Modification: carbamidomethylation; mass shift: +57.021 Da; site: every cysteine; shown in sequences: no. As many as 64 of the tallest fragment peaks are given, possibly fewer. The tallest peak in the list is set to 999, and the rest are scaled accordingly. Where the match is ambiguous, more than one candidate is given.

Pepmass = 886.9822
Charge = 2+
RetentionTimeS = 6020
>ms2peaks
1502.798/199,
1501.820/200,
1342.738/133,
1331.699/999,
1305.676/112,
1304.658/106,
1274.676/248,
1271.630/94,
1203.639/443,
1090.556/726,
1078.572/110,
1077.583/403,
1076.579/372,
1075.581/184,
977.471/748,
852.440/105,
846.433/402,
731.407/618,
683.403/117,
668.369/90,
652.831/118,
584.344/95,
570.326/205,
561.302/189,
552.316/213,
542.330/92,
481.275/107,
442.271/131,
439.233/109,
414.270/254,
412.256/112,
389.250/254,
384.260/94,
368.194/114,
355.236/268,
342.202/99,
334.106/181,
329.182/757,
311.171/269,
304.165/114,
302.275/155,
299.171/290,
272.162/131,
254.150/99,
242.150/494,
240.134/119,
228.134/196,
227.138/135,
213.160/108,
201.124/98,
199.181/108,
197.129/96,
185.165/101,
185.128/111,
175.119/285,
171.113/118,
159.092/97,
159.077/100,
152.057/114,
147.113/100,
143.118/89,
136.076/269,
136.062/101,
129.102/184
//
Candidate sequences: {"SAIGIGALLMDGLGDTIR": 0.99}
Chemical formula: C76H133N21O25S
Calculated monoisotopic mass: 1771.9502 Da
Cleavages seen: 13 of 17
From protein: 4-hydroxy-3-methylbut-2-en-1-yl diphosphate synthase (ferredoxin), chloroplastic (HDS, D7FRY5)
Organism: Ectocarpus siliculosus
Neutral mass: 1771.950 Da
Assignments:
* 175.119 = y1 +R
* 389.250 = y3 +TI
* 561.302 = y5 +GD
* 731.407 = y7 +GL
* 846.433 = y8 +D
* 977.471 = y9 +M
* 1090.556 = y10 +L
* 1203.639 = y11 +L
* 1274.676 = y12 +A
* 1331.699 = y13 +G
* 1501.820 = y15 +GI
* 159.077 = b2 +SA
* 272.162 = b3 +I
* 329.182 = b4 +G
* 442.271 = b5 +I
* 570.326 = b7 +GA
* 683.403 = b8 +L
* 254.150 = b3-18
* 311.171 = b4-18
* 481.275 = b6-18
* 552.316 = b7-18
* 414.270 = a5
* 542.330 = a7
* 143.118 = int IG-28
* 171.113 = int IG
* 185.128 = int AI
* 228.134 = int GIG
* 242.150 = int AIG
* 299.171 = int GIGA
* 355.236 = int AIGI

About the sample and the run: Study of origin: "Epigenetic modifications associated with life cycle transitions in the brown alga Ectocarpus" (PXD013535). Biological source: Ectocarpus siliculosus. Experimental condition: strain: Ec32; material: histones from isolated nuclei; extract: acid-extracted histones, SDS-PAGE gel band, protease digest. The protein sample was treated with trypsin for digestion. Spectra from Q Exactive HF-X, fragmentation method HCD.